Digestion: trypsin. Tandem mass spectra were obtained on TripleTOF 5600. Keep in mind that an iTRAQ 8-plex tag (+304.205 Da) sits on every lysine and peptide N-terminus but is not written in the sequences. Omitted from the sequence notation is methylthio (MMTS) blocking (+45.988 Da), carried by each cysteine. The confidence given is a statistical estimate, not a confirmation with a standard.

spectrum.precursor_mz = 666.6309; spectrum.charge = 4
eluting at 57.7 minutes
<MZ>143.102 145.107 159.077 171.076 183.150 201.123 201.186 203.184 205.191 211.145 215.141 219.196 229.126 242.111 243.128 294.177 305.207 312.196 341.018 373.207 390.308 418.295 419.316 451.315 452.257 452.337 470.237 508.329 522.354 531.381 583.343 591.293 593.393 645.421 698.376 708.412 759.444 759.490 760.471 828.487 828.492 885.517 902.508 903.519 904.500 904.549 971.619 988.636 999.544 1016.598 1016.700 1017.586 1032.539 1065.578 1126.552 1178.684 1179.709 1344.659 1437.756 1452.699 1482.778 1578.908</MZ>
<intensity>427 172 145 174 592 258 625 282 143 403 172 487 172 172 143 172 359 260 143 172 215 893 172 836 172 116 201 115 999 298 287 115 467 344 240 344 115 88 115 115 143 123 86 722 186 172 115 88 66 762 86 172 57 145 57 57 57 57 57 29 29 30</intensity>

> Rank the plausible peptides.
ILNNSGLPITSAIDLEDAAK - 0.99

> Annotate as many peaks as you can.
451.315 y1 | 522.354 y2 | 593.393 y3 | 708.412 y4 | 1065.578 y7 | 1437.756 y11 | 418.295 b1 | 531.381 b2 | 645.421 b3 | 903.519 b6 | 1016.598 b7 | 828.487 b5-H2O | 885.517 b6-H2O | 390.308 a1 | 159.077 internal SA | 183.150 internal LP-CO | 211.145 internal LP | 373.207 internal ITSA | 583.343 internal PITSAI

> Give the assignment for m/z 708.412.
m/z 708.412 is assigned as y4, that is, the last 4 residues (DAAK), charge 1+.

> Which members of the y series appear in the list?
y1, y2, y3, y4, y7 and y11.

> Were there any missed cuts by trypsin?
No.

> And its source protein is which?
Succinate--CoA ligase [GDP-forming] subunit beta, mitochondrial (SUCLG2, Q96I99), residues 404 to 423.